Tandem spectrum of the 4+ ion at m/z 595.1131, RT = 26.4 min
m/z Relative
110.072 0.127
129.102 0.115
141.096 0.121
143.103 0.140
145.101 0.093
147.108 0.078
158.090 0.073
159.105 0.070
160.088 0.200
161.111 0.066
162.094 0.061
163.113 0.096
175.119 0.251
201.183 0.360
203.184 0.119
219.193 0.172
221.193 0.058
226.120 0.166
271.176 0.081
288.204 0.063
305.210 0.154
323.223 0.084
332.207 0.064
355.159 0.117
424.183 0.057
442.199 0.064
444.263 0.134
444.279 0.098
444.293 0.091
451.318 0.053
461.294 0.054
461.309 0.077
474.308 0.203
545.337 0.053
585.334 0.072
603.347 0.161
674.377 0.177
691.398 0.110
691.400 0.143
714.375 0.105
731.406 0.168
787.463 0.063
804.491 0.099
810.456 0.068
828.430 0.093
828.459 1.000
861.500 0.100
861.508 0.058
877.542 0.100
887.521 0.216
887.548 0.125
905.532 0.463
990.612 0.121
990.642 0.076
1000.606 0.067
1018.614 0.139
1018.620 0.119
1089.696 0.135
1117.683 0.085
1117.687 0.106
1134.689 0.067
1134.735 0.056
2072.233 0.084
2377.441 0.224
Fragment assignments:
158.090 y1-17
175.119 y1
226.120 int. PQ
271.176 y2-17
288.204 y2
305.210 whole tag
355.159 int. PQE
444.263 b5-18^2+
461.309 b1
474.308 y4
545.337 b2-17
585.334 y5-18
603.347 y5
674.377 b3-17
691.400 b3
714.375 y6-17
731.406 y6
787.463 b4-17
804.491 b4
810.456 y7-18
828.459 y7
877.542 a5
887.521 b5-18
905.532 b5
1000.606 b6-18
1018.620 b6
1089.696 a7
1117.687 b7
2072.233 b13-18
2377.441 prec
Candidates: {"[iTRAQ8plex]-RTEITIVK[iTRAQ8plex]PQESVLR": 0.99}
Modified residues: an iTRAQ 8-plex tag on the N-terminus and an iTRAQ 8-plex tag on K8
Calculated monoisotopic mass: 2376.4314 Da
Precursor error: -3.4 ppm
Explained intensity: 59%
Bonds covered: 12 of 14
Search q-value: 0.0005
Protein match: Septin-9 (Septin9, Q80UG5)
Measured neutral mass: 2376.423 Da

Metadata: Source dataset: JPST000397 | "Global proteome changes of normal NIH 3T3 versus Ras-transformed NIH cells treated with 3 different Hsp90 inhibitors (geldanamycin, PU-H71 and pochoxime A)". Sample organism: Mus musculus. Proteolysis was carried out with trypsin. Analysis was carried out on TripleTOF 5600.